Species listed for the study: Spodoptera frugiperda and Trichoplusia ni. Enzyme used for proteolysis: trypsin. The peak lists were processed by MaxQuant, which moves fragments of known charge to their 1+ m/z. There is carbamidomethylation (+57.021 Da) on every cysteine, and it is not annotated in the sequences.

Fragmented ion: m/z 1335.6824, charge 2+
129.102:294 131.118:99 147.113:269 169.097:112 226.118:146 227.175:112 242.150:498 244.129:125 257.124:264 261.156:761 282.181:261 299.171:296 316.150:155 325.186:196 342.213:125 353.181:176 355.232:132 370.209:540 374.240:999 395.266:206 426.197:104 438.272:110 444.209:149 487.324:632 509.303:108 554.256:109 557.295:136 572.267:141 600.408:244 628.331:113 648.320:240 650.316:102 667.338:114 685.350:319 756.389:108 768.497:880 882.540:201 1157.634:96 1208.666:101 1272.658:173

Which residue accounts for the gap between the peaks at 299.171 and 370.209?
The difference is 71.038, which corresponds to alanine (A), residue mass 71.037.

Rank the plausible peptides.
1. IQGALSDIAQCQLDM[Oxidation]QNPALILNK (confidence 99%)

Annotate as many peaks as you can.
129.102 → y1-H2O
147.113 → y1
169.097 → int(PA)
227.175 → int(LI)
242.150 → b2
244.129 → y2-NH3
257.124 → int(QGA)
261.156 → y2
282.181 → int(PAL)
299.171 → b3
316.150 → int(LSD)
342.213 → a4
353.181 → b4-NH3
370.209 → b4
374.240 → y3
395.266 → int(PALI)
487.324 → y4
600.408 → y5
667.338 → b7-H2O
685.350 → b7
768.497 → y7
882.540 → y8
1157.634 → y10
1208.666 → y11-CH4SO
1272.658 → y11

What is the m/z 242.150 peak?
The m/z 242.150 peak is b2, meaning the first 2 residues (IQ), charge 1+.

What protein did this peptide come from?
Mediator of RNA polymerase II transcription subunit 21 (LOC118274787, A0A2H1VY38, Spodoptera frugiperda), residues 119 to 142; it is shared, with other genes numbering 1.

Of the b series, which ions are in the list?
b2, b3, b4 and b7.